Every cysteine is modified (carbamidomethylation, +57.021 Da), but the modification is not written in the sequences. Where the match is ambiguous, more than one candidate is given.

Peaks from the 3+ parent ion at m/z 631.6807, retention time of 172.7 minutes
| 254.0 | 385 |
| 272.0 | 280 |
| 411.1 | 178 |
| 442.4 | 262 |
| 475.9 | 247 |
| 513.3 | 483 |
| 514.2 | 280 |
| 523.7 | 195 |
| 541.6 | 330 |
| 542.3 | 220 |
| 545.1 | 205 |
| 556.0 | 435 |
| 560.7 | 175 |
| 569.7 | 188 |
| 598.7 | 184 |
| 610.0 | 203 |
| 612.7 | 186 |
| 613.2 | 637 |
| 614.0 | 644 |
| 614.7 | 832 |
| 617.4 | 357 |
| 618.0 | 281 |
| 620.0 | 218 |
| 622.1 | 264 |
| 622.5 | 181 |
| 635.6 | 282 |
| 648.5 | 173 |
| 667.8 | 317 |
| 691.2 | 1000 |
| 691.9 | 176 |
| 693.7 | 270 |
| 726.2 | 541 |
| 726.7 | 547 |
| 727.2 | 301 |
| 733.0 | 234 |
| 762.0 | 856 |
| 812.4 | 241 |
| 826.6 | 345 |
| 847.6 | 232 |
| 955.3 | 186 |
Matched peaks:
272.0  y2
442.4  y4
513.3  y5
847.6  y16²⁺
613.2  b6
541.6  b10²⁺
598.7  b11²⁺
691.2  b13²⁺
726.7  b14²⁺
762.0  b15²⁺
254.0  y2-H2O
Peptide call: AQGIQDEQVLNALAAVPR
Probability correct: 90%
Chemical formula: C81H137N25O27; Precursor mass error: +4.6 ppm; Bond coverage: 8 of 17; From protein: Protein-L-isoaspartate O-methyltransferase (pcm, P0A7A6)

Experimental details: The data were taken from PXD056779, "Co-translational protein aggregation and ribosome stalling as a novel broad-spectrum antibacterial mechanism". Sample from Escherichia coli. The enzyme used for digestion was trypsin. The instrument used was LTQ Orbitrap Elite. Expect fragment mass errors of up to 0.5 m/z.